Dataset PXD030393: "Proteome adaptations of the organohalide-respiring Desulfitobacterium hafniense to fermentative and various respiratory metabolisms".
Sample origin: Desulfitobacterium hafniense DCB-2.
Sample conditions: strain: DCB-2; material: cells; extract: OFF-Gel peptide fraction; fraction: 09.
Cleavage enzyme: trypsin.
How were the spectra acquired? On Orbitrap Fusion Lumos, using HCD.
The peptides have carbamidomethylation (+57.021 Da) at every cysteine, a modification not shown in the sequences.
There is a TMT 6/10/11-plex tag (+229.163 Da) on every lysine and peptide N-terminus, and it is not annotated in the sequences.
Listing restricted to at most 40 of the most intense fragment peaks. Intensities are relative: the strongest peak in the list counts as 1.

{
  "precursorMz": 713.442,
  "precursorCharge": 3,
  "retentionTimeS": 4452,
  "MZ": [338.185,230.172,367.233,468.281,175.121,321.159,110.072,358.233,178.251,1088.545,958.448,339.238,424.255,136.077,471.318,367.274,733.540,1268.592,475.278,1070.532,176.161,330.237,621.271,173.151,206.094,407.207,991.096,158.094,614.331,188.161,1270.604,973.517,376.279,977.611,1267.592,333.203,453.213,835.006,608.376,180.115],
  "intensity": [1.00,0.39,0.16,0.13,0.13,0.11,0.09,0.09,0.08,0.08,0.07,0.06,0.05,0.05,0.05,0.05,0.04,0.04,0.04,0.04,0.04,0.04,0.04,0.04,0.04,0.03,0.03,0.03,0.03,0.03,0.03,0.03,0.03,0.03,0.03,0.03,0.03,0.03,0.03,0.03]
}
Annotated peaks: 376.279 = y1 +K; 733.540 = y2 +K; 367.274 = y2^2; 977.611 = y4 +ED; 358.233 = b1 +Q; 471.318 = b2 +L; 608.376 = b3 +H; 333.203 = b4^2 +G; 475.278 = b7^2 +AVN; 330.237 = a1; 110.072 = imm. H; 230.172 = tag ion
Top hit: QLHGAVNLVEDKK (confidence 99%)
Calculated monoisotopic mass: 2137.2828 Da
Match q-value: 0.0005
Source protein: Ribosomal silencing factor RsfS (rsfS, B8FUR4)
Species: Desulfitobacterium hafniense